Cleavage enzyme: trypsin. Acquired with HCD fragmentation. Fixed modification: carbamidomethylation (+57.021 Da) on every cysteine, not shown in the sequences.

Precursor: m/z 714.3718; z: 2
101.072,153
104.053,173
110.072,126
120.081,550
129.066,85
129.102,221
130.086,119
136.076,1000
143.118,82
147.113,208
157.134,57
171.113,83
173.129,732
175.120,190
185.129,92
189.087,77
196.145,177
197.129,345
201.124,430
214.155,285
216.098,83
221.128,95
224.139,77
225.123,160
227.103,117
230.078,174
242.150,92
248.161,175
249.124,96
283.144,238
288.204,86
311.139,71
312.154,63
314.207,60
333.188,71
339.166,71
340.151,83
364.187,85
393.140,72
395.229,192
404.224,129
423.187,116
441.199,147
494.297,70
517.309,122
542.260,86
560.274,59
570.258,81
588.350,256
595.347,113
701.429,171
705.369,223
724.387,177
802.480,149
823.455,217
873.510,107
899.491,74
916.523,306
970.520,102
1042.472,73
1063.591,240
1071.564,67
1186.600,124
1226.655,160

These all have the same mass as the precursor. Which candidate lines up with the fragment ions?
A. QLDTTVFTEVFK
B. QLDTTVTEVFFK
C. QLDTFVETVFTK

Final answer: C, QLDTFVETVFTK. Matching b and y ions: 5 for A, 5 for B and 11 for C.

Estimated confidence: 90%
Annotated peaks: 101.072: a(1)+, 120.081: Imm-F, 129.102: y(1)-H2O+, 130.086: y(1)-NH3+, 147.113: y(1)+, 214.155: a(2)+, 224.139: b(2)-H2O+, 225.123: b(2)-NH3+, 242.150: b(2)+, 248.161: y(2)+, 339.166: b(3)-H2O+, 340.151: b(3)-NH3+, 395.229: y(3)+, 441.199: b(4)-NH3+, 494.297: y(4)+, 595.347: y(5)+, 705.369: prec-H2O++, 724.387: y(6)+, 823.455: y(7)+, 970.520: y(8)+, 1071.564: y(9)+, 1186.600: y(10)+
Likely interfering peptide: SIYFNTLALAGTR (2+), giving 175.120: y(1)+, 201.124: b(2)+, 333.188: y(3)+, 364.187: b(3)+, 404.224: y(4)+, 517.309: y(5)+, 588.350: y(6)+, 701.429: y(7)+, 802.480: y(8)+, 916.523: y(9)+, 1063.591: y(10)+, 1226.655: y(11)+